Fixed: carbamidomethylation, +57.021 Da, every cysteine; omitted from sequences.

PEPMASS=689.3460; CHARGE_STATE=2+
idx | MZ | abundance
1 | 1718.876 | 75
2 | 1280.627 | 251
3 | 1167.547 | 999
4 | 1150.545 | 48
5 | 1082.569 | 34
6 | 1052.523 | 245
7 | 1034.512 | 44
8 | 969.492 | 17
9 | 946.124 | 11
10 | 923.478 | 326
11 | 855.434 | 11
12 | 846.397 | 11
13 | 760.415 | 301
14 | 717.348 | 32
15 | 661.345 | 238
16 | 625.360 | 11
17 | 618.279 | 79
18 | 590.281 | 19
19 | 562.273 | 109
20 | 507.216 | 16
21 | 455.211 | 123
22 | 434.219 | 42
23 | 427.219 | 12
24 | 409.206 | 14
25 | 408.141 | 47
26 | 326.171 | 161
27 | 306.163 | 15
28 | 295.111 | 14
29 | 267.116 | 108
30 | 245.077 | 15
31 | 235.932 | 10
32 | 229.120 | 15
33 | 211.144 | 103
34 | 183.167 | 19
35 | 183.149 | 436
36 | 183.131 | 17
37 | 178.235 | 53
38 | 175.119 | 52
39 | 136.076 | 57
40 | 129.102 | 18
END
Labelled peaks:
imm(Y)	136.076
y1	175.119
a2	183.149
b2	211.144
internal ID	229.120
internal DE	245.077
y2	306.163
b3	326.171
internal DEY	408.141
a4	427.219
y3	434.219
b4	455.211
y4	562.273
a5	590.281
b5	618.279
y5	661.345
b6	717.348
y6	760.415
y7	923.478
y8-H2O	1034.512
y8	1052.523
y9	1167.547
y10	1280.627
ID: PIDEYVVQQMR
Match confidence: firm, 99%
Monoisotopic mass: 1376.6758 Da; Backbone bonds with an ion: 10 of 10; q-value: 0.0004; Peptide ends: one end was not made by the enzyme

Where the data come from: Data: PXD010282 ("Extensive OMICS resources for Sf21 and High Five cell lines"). The study covers Spodoptera frugiperda and Trichoplusia ni. Proteins were digested with trypsin. These are deconvoluted peaks, so an ion of higher charge, the precursor included, can appear at its 1+ m/z.